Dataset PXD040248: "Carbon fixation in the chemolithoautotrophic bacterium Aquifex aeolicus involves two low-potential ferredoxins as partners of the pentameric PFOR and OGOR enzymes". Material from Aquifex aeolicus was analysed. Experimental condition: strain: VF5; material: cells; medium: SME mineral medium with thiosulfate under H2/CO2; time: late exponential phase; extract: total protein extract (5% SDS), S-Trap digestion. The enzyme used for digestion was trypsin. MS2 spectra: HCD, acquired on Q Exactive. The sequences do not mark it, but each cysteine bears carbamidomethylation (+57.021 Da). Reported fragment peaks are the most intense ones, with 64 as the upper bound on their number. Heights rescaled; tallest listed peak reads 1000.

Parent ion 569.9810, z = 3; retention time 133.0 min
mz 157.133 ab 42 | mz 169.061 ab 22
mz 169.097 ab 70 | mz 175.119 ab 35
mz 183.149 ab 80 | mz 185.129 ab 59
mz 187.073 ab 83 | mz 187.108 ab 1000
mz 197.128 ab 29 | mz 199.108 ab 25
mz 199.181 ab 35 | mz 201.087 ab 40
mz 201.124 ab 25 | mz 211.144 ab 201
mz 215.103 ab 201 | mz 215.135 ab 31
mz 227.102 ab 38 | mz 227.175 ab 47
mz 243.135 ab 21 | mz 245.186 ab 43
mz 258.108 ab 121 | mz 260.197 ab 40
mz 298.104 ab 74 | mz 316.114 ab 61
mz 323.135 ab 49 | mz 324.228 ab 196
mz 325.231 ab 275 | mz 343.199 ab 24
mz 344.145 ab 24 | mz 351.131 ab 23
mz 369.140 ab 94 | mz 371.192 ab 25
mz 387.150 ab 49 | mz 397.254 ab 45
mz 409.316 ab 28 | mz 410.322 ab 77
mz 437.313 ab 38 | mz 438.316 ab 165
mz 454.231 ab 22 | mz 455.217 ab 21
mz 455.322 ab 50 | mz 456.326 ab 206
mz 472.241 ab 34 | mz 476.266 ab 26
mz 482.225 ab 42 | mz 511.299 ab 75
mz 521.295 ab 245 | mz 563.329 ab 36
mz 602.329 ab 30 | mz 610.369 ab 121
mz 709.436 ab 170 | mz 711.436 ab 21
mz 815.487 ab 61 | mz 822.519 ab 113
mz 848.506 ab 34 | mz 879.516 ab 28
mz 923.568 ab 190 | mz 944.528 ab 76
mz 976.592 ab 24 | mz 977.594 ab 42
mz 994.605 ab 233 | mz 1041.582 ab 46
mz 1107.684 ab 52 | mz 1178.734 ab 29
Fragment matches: a2 = 187.108, y9 = 994.605, b2 = 215.103, y8 = 923.568, y6 = 709.436, internal GEA = 258.108, y5 = 610.369, y7 = 822.519, internal EG = 187.073, y4 = 511.299, internal EGE-H2O = 298.104, internal EGE = 316.114, internal AL = 185.129, y10 = 1107.684, internal EGEA = 387.150, y3 = 397.254, internal AL-CO = 157.133, y2 = 260.197, internal EA = 201.087, y11 = 1178.734, internal GEAL = 371.192, y9-H2O = 976.592, b3 = 344.145, internal EG-H2O = 169.061
Interpretation: DVEGEALATLVVNHIK - 99%
Modified residues: none
Calculated mass: 1706.9203 Da
Mass error: +0.5 ppm
Bond coverage: 12 of 15
Protein match: Chaperonin GroEL (groEL, O67943)
Protein positions: 253-268
Neutral mass: 1706.921 Da